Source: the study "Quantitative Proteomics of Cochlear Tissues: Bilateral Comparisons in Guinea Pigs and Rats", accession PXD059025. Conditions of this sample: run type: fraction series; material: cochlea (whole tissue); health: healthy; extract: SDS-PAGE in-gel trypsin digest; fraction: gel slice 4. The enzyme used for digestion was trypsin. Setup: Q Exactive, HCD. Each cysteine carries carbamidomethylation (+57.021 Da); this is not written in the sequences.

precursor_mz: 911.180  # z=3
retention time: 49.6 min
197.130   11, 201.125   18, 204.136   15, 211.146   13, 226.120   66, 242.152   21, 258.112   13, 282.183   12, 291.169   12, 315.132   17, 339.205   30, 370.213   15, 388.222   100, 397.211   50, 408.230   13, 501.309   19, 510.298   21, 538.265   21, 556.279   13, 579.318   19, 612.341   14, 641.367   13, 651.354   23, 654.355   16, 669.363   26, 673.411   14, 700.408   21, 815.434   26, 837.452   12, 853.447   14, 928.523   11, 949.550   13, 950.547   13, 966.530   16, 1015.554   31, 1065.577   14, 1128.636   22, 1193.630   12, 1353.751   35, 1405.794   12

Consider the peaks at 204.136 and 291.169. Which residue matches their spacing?
Measured gap 87.033 versus residue mass 87.032: a match to serine (S).

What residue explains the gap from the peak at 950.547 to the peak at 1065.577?
Delta = 115.030; match: aspartate (D) (residue mass 115.027).

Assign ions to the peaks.
y2+ 204.136
y3+ 291.169
y4+ 388.222
y5+ 501.309
y7+ 700.408
y8+ 815.434
y9+ 928.523
y10+ 1015.554
y11+ 1128.636
y13+ 1353.751
b4+ 315.132
b7+ 556.279
b8+ 669.363
b10+ 837.452
b11+ 950.547
b12+ 1065.577
y4-H2O+ 370.213
y5-H2O++ 242.152
y6-NH3+ 612.341
b7-H2O+ 538.265
b8-H2O+ 651.354
a8+ 641.367
int(LS) 201.125
int(LP) 211.146
int(PQ) 226.120
int(AGE) 258.112
int(LPA) 282.183
int(IPQ) 339.205
int(PALD) 397.211
int(PALDL) 510.298
int(PQLSLD) 654.355

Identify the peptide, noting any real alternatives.
GAGEAGLLPALDLSIPQLSLDAQLPSGK
Confidence in the match: near certain

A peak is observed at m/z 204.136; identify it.
The signal at m/z 204.136 is annotated y2+: the last 2 residues (GK), charge 1+.

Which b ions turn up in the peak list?
b4, b7, b8, b10, b11 and b12.

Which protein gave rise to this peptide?
Periaxin (Prx, Q63425, Rattus norvegicus), residues 917 to 944.

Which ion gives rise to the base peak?
For m/z 388.222, the assignment is y4+: the last 4 residues (PSGK), charge 1+.